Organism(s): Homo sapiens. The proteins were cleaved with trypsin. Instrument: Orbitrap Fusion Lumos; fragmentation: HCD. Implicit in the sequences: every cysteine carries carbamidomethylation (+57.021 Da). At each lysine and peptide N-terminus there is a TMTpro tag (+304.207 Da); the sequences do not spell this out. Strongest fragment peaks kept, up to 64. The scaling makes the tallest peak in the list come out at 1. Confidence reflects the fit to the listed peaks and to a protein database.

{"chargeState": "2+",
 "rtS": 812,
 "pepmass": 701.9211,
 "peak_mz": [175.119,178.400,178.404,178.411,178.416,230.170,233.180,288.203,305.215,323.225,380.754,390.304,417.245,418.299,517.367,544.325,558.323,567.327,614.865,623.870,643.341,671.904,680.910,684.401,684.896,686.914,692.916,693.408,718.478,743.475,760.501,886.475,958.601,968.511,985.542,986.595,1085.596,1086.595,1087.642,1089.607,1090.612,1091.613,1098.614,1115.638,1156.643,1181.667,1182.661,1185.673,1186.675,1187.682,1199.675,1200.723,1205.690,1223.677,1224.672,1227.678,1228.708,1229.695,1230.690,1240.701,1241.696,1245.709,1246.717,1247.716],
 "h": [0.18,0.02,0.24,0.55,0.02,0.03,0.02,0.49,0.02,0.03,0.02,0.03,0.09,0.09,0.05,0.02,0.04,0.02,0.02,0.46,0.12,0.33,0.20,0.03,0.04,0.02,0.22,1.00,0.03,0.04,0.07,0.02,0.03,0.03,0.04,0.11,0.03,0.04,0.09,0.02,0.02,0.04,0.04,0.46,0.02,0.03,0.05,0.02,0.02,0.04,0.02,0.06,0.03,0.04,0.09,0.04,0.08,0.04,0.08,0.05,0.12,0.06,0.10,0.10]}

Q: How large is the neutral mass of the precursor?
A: 1401.828 Da, which is the difference m/z − 1.00728 multiplied by 2.

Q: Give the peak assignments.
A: y1 +R (175.119), y2 +L (288.203), y3 +E (417.245), y5 +PE (643.341), y7 +SR (886.475), y8 +V (985.542), b1 +I (418.299), b2 +V (517.367), b4 +SR (760.501), b4²⁺ (380.754), b6 +PE (986.595), b7 +E (1115.638), b7²⁺ (558.323), b8²⁺ +L (614.865), y8-NH3 (968.511), b4-NH3 (743.475), b7-NH3 (1098.614), a1 (390.304), a6 (958.601), a7 (1087.642), precursor-H2O²⁺ (692.916), precursor-NH3²⁺ (693.408), whole tag (305.215)

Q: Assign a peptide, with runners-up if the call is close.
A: IVSRPEELR
Confidence: confident

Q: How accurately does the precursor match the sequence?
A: Error +0.9 ppm vs. calculated m/z 701.9205.

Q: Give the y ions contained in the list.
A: y1, y2, y3, y5, y7 and y8.

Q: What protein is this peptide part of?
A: T-complex protein 1 subunit gamma (CCT3, P49368), residues 331 to 339.